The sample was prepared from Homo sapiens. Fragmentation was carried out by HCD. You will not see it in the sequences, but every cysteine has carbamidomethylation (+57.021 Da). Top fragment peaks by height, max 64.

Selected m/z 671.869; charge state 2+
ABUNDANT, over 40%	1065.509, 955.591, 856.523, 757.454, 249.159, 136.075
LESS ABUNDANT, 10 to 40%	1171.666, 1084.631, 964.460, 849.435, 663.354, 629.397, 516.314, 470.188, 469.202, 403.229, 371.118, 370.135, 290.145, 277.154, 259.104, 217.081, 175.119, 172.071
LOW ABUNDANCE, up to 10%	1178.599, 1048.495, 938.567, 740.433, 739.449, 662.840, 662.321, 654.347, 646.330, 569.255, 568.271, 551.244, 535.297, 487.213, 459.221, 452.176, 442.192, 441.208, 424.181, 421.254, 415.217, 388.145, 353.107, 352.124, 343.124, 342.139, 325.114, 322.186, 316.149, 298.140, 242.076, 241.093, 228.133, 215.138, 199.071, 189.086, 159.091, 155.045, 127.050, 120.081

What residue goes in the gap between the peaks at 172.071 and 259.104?
The residue mass of serine (S) is 87.032, which matches the gap of 87.033.

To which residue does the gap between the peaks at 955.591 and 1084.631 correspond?
Here the gap is 129.040, a match for glutamate (E) with its residue mass of 129.043.

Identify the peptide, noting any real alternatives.
GNSEVVQLLLDR (99%)

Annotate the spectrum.
155.045	b2-NH3
172.071	b2
175.119	y1
189.086	internal SE-CO
199.071	internal SE-H2O
217.081	internal SE
228.133	internal VQ
241.093	b3-H2O
242.076	b3-NH3
259.104	b3
290.145	y2
298.140	internal SEV-H2O
316.149	internal SEV
370.135	b4-H2O
371.118	b4-NH3
388.145	b4
403.229	y3
415.217	internal SEVV
459.221	a5
469.202	b5-H2O
470.188	b5-NH3
487.213	b5
516.314	y4
568.271	b6-H2O
569.255	b6-NH3
629.397	y5
663.354	parent-NH3²⁺
739.449	y6-H2O
740.433	y6-NH3
757.454	y6
856.523	y7
938.567	y8-NH3
955.591	y8
1084.631	y9
1171.666	y10

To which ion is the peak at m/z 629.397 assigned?
mz=629.397; ion=y5; description=the last 5 residues (LLLDR), charge 1+